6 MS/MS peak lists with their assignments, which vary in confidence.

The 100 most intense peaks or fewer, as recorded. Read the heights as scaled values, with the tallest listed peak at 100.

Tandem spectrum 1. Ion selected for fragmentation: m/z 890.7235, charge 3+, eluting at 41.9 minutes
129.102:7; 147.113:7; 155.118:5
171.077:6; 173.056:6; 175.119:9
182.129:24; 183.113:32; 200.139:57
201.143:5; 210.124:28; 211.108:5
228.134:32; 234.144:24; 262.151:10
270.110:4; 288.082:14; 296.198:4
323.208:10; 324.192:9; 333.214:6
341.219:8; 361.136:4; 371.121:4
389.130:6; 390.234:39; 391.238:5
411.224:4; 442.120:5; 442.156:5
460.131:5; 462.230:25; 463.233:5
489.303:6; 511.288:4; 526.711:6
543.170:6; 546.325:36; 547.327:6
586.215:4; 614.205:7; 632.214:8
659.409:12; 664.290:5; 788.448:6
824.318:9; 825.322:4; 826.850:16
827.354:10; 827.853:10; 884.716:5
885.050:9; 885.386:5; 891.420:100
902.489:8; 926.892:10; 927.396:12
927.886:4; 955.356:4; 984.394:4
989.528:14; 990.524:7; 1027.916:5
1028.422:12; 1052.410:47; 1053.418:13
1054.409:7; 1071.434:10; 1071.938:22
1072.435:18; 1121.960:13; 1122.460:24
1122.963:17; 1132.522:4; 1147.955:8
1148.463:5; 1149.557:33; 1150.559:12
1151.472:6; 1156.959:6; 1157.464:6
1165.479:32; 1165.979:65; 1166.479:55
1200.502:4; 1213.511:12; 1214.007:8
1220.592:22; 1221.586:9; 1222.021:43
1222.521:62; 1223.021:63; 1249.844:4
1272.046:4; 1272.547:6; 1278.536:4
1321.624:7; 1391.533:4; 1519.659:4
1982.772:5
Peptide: QVISTSSDAESREEVPMC[Carbamidomethyl]SDAESR - 99%
Backbone bonds with an ion: 16 of 23; From protein: Constitutive coactivator of peroxisome proliferator-activated receptor gamma (FAM120B, Q96EK7)
Explained peaks: y21 2+ isotope at 1165.979, y22 2+ 2nd isotope at 1223.021, y22 2+ isotope at 1222.521, a2 at 200.139, y21 2+ 2nd isotope at 1166.479, y9 at 1052.410, y22 2+ at 1222.021, b2 at 228.134, y21 2+ at 1165.479, b2-H2O at 210.124, y4 at 462.230, y20 2+ isotope at 1122.460, y19 2+ isotope at 1071.938, y19 2+ 2nd isotope at 1072.435, y20 2+ 2nd isotope at 1122.963, y14 2+ at 826.850, y9 isotope at 1053.418, y20 2+ at 1121.960, y16 2+ isotope at 927.396, y22-NH3 2+ at 1213.511, y19 2+ at 1071.434, b3-H2O at 323.208, y2 at 262.151, y14 2+ 2nd isotope at 827.853, y16 2+ at 926.892, y14 2+ isotope at 827.354, y1 at 175.119, y7 at 824.318, b3-NH3 at 324.192, prec-NH3 3+ at 885.050, b3 at 341.219, y22-NH3 2+ isotope at 1214.007, y10 at 1151.472, int. PMC[Carbamidomethyl] at 389.130, y9 2+ at 526.711, y21-NH3 2+ at 1156.959, y21-NH3 2+ isotope at 1157.464, prec-NH3 3+ isotope at 885.386, b2-NH3 at 211.108, y4 isotope at 463.233, prec-H2O 3+ at 884.716, a2 isotope at 201.143, y6 at 664.290, y18 2+ at 1027.916, y7 isotope at 825.322, int. SSDA at 361.136, b4-NH3 at 411.224, b5-H2O at 511.288, y17 2+ at 984.394, y8 at 955.356, y12-H2O at 1391.533

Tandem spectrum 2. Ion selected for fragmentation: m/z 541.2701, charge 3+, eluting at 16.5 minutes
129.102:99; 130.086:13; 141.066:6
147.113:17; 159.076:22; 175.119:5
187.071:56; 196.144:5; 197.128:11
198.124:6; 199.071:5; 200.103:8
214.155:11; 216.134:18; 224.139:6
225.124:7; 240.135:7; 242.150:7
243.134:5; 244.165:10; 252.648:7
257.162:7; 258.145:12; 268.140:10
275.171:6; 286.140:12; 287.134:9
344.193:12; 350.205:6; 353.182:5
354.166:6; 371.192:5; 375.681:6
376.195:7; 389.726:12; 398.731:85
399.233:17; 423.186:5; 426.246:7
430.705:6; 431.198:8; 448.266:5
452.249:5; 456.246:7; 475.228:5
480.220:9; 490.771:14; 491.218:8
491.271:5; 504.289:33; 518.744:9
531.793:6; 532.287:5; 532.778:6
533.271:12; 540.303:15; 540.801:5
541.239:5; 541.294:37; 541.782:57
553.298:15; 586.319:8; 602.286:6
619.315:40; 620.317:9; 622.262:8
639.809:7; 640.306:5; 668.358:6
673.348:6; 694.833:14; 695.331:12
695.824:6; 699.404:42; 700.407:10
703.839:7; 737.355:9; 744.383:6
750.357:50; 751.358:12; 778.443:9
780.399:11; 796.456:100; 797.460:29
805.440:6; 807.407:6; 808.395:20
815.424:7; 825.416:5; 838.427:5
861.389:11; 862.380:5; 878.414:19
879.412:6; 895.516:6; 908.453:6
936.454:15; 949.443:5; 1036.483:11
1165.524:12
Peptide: SKQLESAQMDSNRK - 99%
Backbone bonds with an ion: 10 of 13; From protein: Kinesin heavy chain isoform 5C (KIF5C, O60282)
Explained peaks: y1-H2O at 129.102, y6 at 750.357, y5 at 619.315, y4 at 504.289, y7 at 878.414, b2 at 216.134, y1 at 147.113, y12-H2O 2+ at 694.833, y1-NH3 at 130.086, b3 at 344.193, y10 at 1165.524, y6 isotope at 751.358, y12-H2O 2+ isotope at 695.331, y9 at 1036.483, y7-NH3 at 861.389, y9 2+ at 518.744, int. SAQ at 287.134, y5 isotope at 620.317, b5 at 586.319, y7-NH3 2+ at 431.198, y11 2+ at 639.809, y12 2+ at 703.839, y4 2+ at 252.648, y6 2+ at 375.681, b6 at 673.348, y5-NH3 at 602.286, b2-H2O at 198.124, y7 isotope at 879.412, y7-H2O 2+ at 430.705, b7 at 744.383, y8 at 949.443, int. QLE-H2O at 353.182, int. QLE at 371.192, y8 2+ at 475.228, y11 2+ isotope at 640.306

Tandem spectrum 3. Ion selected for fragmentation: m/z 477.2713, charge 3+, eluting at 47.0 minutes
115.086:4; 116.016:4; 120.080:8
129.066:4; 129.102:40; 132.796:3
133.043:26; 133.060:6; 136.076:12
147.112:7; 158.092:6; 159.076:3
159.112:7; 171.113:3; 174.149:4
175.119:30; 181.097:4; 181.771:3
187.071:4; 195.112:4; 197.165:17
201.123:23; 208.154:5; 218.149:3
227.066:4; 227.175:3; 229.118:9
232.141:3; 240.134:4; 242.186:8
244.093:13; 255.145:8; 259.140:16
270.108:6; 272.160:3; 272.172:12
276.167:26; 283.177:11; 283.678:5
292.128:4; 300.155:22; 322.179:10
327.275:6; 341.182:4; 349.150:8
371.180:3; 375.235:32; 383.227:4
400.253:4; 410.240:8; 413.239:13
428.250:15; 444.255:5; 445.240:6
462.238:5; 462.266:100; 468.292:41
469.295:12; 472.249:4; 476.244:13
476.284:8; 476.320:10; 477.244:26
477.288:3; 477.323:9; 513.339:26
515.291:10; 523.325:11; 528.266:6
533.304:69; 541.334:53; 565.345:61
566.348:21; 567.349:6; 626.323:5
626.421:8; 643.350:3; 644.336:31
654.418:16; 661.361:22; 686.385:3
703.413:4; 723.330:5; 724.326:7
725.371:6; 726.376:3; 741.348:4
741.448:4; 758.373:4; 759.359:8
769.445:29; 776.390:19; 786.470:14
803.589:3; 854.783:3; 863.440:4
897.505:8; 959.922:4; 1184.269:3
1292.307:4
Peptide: KIGELLDQASVTR - 99%
Backbone bonds with an ion: 10 of 12; From protein: ADP-ribosylhydrolase ARH3 (ADPRS, Q9NX46)
Explained peaks: y4 at 462.266, y5 at 533.304, b5 at 541.334, y3 at 375.235, y6-NH3 at 644.336, y1 at 175.119, b7 at 769.445, y2 at 276.167, a5 at 513.339, int. VT at 201.123, y6 at 661.361, int. IGE at 300.155, y7 at 776.390, b6 at 654.418, y2-NH3 at 259.140, b4 at 428.250, int. DQ at 244.093, int. IGEL at 413.239, b5-H2O at 523.325, y5-H2O at 515.291, y6-H2O 2+ at 322.179, int. LD at 229.118, b2 at 242.186, b8 at 897.505, a6 at 626.421, y7-NH3 at 759.359, b4-H2O at 410.240, y1-NH3 at 158.092, y8 2+ at 445.240, y4-H2O at 444.255, a4 at 400.253, int. GE at 187.071, a7 at 741.448, y7-H2O at 758.373, int. AS at 159.076, int. LL at 227.175, y6-H2O at 643.350, int. IG at 171.113

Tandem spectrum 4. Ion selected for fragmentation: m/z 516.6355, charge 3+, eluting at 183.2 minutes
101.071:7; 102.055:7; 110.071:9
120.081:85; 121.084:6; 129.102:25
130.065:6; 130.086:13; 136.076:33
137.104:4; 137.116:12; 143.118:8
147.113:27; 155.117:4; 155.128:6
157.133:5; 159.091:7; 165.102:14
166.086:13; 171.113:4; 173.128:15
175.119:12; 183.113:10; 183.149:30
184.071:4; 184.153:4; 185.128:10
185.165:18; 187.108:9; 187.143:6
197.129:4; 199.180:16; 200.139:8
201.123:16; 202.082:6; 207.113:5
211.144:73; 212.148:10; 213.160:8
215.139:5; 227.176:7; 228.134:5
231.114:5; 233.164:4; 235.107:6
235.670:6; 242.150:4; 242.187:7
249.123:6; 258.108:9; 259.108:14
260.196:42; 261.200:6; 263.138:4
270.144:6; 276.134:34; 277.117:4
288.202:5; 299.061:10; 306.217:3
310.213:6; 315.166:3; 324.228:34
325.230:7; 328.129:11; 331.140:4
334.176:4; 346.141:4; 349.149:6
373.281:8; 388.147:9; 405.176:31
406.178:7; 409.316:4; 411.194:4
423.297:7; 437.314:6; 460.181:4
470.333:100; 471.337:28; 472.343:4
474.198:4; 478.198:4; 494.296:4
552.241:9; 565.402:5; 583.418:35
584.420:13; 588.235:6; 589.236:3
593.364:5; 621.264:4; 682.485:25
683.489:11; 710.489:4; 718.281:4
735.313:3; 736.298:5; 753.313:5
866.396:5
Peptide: FQEFSNIVIPLIK - 99%
Backbone bonds with an ion: 10 of 12; From protein: Proteasome adapter and scaffold protein ECM29 (ECPAS, Q5VYK3)
Explained peaks: y4 at 470.333, Imm-F at 120.081, int. IP at 211.144, y2 at 260.196, y5 at 583.418, int. IPL at 324.228, b2 at 276.134, b3 at 405.176, int. IP-CO at 183.149, y4 isotope at 471.337, y1 at 147.113, y6 at 682.485, y1-H2O at 129.102, int. IV-CO at 185.165, int. LI-CO at 199.180, b2-NH3 at 259.108, y1-NH3 at 130.086, y5 isotope at 584.420, y6 isotope at 683.489, int. IP isotope at 212.148, b4 at 552.241, int. QE at 258.108, b3-NH3 at 388.147, int. IV at 213.160, int. NI-CO at 200.139, y3 at 373.281, Imm-E at 102.055, int. IVIP at 423.297, int. IPL isotope at 325.230, b3 isotope at 406.178, int. LI at 227.176, y2-H2O at 242.187, Imm-Q at 101.071, int. EF-CO at 249.123, int. VIP at 310.213, int. IPLI at 437.314, int. SN at 202.082, Imm-F isotope at 121.084, y2 isotope at 261.200, y4 2+ at 235.670, y3 2+ at 187.143, int. FSN at 349.149, int. FS at 235.107, b7 at 866.396, b6-NH3 at 736.298, int. FS-CO at 207.113, b6 at 753.313, int. NI at 228.134, int. FSN-H2O at 331.140, y4 2nd isotope at 472.343, int. EF at 277.117, b5-H2O at 621.264, int. SN-H2O at 184.071, int. IP-CO isotope at 184.153, b6-H2O at 735.313, int. SNI at 315.166

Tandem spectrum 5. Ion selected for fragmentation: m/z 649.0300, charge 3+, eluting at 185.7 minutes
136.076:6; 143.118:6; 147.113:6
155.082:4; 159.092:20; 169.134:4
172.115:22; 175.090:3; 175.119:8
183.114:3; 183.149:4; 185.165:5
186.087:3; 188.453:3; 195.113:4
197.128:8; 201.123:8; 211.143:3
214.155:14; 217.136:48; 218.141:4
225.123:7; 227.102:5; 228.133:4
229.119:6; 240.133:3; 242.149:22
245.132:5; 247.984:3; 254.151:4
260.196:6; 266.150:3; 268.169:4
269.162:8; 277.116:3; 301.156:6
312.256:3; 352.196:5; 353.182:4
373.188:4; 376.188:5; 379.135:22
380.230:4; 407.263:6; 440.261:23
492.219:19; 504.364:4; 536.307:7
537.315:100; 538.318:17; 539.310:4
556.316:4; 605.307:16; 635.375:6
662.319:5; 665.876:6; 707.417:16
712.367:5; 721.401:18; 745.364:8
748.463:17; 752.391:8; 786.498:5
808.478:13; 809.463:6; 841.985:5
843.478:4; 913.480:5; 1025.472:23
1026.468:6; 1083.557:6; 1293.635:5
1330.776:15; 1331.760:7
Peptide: MLQIQ[Deamidated]PEKDIIVEFIK - 60%; MLQIQPEKDIIVEFIK isolated at M+1 - 35%
Deamidation and a 13C precursor both add about 1 Da.
From protein: Pre-mRNA-splicing factor 38A (PRPF38A, Q8NAV1)
Explained peaks, taking the likeliest candidate: a2 at 217.136, y12-H2O 2+ at 721.401, y6 at 748.463, y11 at 1330.776, y4 at 536.307, y5 at 635.375, y3 at 407.263, y11 2+ at 665.876, y1 at 147.113, y2 at 260.196, b2 at 245.132, y14-H2O 2+ at 841.985, int. VEF at 376.188, b6 at 712.367, b3 at 373.188, a2 isotope at 218.141

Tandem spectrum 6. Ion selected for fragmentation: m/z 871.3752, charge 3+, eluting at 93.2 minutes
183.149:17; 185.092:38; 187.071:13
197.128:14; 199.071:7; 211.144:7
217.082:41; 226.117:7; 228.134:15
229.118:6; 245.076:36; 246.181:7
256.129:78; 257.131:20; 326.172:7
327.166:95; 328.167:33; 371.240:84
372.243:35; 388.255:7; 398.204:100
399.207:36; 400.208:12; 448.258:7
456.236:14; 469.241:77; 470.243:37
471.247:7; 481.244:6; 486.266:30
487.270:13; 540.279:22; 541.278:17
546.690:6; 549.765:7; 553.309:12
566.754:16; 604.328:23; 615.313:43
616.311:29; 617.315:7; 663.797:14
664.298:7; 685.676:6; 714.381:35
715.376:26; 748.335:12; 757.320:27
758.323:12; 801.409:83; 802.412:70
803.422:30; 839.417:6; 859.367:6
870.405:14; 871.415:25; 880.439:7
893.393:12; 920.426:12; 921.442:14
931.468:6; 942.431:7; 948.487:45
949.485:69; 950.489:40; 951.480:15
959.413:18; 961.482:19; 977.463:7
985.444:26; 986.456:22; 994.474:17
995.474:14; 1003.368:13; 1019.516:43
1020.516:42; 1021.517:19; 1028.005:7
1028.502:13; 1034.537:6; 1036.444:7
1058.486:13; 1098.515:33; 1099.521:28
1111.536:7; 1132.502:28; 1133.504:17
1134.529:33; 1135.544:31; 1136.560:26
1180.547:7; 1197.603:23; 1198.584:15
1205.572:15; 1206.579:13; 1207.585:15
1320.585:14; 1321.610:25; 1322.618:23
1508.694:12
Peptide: M[Oxidation]AAAAAAAGDSDSWDADAFSVEDPVR - 90%
Backbone bonds with an ion: 10 of 25; From protein: Eukaryotic translation initiation factor 3 subunit J (EIF3J, O75822)
Explained peaks: y3 at 371.240, y7 at 801.409, y4-NH3 at 469.241, y7 isotope at 802.412, y8 at 948.487, y9 at 1019.516, y5 at 615.313, y9 isotope at 1020.516, y4-NH3 isotope at 470.243, y3 isotope at 372.243, y6 at 714.381, y10 at 1134.529, y4 at 486.266, y7 2nd isotope at 803.422, y5 isotope at 616.311, y9 2nd isotope at 1021.517, y11 at 1205.572, y11 2nd isotope at 1207.585, y12 at 1320.585, y4 isotope at 487.270, y11 isotope at 1206.579, y4-NH3 2nd isotope at 471.247, y5 2nd isotope at 617.315, b3-CH4SO at 226.117, y8-NH3 at 931.468

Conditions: The sample was obtained from Homo sapiens. Enzymatic digestion was performed using trypsin. The spectra were recorded with HCD fragmentation.